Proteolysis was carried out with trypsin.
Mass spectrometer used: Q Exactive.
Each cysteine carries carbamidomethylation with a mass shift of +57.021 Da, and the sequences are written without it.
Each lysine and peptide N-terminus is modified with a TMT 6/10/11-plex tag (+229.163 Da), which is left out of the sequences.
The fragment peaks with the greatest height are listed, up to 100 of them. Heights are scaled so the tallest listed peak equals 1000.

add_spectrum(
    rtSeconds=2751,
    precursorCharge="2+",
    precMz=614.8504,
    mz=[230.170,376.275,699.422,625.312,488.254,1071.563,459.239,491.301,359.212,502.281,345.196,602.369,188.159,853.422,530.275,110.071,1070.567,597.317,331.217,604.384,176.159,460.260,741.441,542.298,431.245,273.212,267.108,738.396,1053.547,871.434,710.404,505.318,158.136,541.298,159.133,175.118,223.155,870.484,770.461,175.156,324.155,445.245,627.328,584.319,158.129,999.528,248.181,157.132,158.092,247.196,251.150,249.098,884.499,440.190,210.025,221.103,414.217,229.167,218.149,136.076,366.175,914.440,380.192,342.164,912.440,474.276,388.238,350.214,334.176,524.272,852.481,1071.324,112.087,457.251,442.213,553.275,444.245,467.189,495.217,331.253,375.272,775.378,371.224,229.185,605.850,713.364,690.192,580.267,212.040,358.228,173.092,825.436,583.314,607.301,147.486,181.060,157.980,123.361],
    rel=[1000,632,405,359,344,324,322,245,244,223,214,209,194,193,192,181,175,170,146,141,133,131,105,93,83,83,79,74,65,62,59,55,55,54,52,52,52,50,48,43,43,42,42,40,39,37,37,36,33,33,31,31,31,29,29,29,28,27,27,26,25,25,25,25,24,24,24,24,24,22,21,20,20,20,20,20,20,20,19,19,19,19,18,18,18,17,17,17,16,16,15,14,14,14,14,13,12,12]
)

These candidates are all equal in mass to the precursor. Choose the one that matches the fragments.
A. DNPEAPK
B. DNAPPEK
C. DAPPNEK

B: DNAPPEK. The counts of b and y ions that match are 6 for A, 12 for B and 5 for C.

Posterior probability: 0.99
What each peak is: 230.170 [intact tag], 324.155 [int PPE], 345.196 [b_1], 350.214 [y_4 2+], 376.275 [y_1], 380.192 [int NAPP], 431.245 [a_2], 442.213 [b_2-NH3], 459.239 [b_2], 502.281 [a_3], 505.318 [y_2], 530.275 [b_3], 602.369 [y_3], 627.328 [b_4], 699.422 [y_4], 770.461 [y_5], 853.422 [b_6], 884.499 [y_6]